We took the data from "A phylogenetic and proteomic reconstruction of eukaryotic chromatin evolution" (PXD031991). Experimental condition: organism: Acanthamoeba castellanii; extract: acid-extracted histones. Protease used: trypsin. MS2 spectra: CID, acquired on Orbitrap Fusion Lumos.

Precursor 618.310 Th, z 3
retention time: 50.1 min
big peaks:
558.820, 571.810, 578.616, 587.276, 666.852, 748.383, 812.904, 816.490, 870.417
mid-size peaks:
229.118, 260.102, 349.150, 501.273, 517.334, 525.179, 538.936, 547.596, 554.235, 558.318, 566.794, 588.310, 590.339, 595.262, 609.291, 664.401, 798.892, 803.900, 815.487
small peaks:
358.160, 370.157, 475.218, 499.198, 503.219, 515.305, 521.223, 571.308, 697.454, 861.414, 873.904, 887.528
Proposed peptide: LDEYVTMHEAFSVKK(prop)
Match confidence: 75%
Alternatives: LDEYVTMHEAFSVK(prop)K (10%); none of these (15%)
These differ only in where the modification sits.
Protein match: Uncharacterized protein (NVIE_027300, A0A060HVE3)
Protein positions: 66-80
Precursor neutral mass: 1851.908 Da
Annotated peaks (top candidate):
b2: 229.118
b3: 358.160
int(TMHE): 499.198
y8^2: 501.273
y4: 517.334
b4: 521.223
y9^2: 566.794
b10^2: 595.262
y5: 664.401
y11^2: 666.852
y12^2: 748.383
y13-H2O^2: 803.900
y13^2: 812.904
y14-H2O^2: 861.414
y14^2: 870.417